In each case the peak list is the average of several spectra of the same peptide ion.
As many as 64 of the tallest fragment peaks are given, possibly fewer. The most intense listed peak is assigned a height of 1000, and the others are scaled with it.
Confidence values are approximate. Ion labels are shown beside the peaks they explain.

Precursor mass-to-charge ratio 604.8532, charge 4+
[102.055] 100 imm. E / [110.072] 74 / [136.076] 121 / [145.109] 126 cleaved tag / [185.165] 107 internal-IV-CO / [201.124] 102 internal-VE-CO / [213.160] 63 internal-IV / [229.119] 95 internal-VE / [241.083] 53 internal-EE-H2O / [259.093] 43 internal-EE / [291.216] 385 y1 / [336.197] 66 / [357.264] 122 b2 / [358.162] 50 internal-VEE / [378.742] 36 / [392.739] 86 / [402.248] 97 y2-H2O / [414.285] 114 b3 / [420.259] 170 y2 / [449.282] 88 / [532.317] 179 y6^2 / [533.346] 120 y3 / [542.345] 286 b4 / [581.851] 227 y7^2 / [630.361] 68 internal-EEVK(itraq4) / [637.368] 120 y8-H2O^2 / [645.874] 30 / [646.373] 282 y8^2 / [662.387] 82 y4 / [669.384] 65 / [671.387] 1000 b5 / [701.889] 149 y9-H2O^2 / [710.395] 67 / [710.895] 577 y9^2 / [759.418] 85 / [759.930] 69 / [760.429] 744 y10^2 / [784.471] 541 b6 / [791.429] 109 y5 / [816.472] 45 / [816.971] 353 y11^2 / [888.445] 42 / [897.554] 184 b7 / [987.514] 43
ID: (itraq4)-VIGQEIIVEEVK(itraq4)EEIEK(itraq4) (99%)
Modified residues: an iTRAQ 4-plex tag on the N-terminus, an iTRAQ 4-plex tag on K12 and an iTRAQ 4-plex tag on K17
Intensity explained: 88%

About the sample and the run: Species of origin: Plasmodium falciparum. Fragment ions were generated by HCD.